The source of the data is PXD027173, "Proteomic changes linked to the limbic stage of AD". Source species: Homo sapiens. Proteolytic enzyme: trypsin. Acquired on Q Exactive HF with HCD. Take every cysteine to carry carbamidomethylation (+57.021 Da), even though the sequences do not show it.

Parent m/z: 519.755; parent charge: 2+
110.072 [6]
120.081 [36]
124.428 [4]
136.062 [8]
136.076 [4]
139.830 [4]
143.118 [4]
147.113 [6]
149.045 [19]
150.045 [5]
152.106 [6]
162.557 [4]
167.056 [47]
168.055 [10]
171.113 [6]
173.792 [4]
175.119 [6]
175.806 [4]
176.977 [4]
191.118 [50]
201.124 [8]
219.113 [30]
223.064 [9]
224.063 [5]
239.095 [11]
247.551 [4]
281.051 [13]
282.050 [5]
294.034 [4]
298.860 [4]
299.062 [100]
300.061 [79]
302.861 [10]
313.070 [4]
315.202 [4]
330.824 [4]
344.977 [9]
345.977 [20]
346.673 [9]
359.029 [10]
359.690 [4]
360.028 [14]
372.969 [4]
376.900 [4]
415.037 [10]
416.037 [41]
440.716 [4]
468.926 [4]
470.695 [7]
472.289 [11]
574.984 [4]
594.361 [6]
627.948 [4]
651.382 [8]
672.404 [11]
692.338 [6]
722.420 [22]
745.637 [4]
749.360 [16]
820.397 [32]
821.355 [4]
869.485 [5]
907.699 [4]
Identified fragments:
  147.113 y1
  315.202 y3
  692.338 y6
  346.673 y6 2+
  749.360 y7
  820.397 y8
  219.113 b2
  821.355 b8
  201.124 y2-NH3
  594.361 y6-H3PO4
  651.382 y7-H3PO4
  722.420 y8-H3PO4
  869.485 y9-H3PO4
  191.118 a2
  120.081 imm. F
Match: AFAGPLS(ph)PAK, 99%
Molecular formula: C45H72N11O15P; Monoisotopic mass: 1037.4947 Da; Intensity explained: 30%; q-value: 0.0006; Organism: Homo sapiens; Order not fixed by the main ion series: A1-F2, P5-S7